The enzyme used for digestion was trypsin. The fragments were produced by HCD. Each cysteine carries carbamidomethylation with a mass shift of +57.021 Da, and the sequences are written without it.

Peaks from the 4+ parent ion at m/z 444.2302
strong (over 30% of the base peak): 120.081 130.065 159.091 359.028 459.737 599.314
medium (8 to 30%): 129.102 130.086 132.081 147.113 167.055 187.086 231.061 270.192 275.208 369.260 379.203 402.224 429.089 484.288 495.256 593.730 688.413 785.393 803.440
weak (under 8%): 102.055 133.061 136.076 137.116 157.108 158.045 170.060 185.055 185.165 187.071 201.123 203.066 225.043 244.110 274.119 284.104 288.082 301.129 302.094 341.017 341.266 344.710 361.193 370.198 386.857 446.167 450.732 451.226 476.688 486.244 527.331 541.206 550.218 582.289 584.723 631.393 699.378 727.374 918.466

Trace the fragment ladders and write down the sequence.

The precursor, m/z 444.2302 with charge state 4+, has neutral mass 1772.892 Da.

y ladder, starting at 19.018 for water plus a proton, read from the C-terminus:
y1 147.113: +128.095 = K
y2 275.208: +128.095 = K
y ion 631.393: +356.185 = a gap, left open
y ion 688.413: +57.020 = G
y ion 803.440: +115.027 = D
y ion 918.466: +115.026 = maybe D
Last y ion to whole peptide (MH+): 855.43 = a gap, left open

b ladder, starting at 1.007 for a proton, read from the N-terminus:
b2 270.192: +269.185 = a gap that could be L/I + R
b3 369.260: +99.068 = V
b4 484.288: +115.028 = D
b5 599.314: +115.026 = D
b6 785.393: +186.079 = W

From b 785.393, y 918.466 and the neutral mass: 71.05 = A

Reading, N- to C-terminus: [269.185]VDDWA[115.026]DG[356.185]KK (unresolved stretches are given as masses).

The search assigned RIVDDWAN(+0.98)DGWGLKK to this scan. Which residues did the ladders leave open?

- RI: calculated 269.185, observed 269.185
- N(+0.98): calculated 115.027, observed 115.026
- WGL: calculated 356.185, observed 356.185
Its calculated mass is 1772.885 Da, and the precursor gives 1772.892.

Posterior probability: 0.99
Labelled peaks:
y1: 147.11
y2: 275.21
y5: 631.39
y6: 688.41
y6++: 344.71
y7: 803.44
y7++: 402.22
y8: 918.47
y8++: 459.74
y9++: 495.26
b2: 270.19
b3: 369.26
b4: 484.29
b5: 599.31
b6: 785.39
y1-H2O: 129.10
y1-NH3: 130.09
y8-H2O++: 450.73
y8-NH3++: 451.23
b5-NH3: 582.29
a3: 341.27
internal-AN(+0.98): 187.07
internal-DD-CO: 203.07
internal-DD: 231.06
internal-GW: 244.11
internal-N(+0.98)DG: 288.08
internal-GWG: 301.13
imm(W): 159.09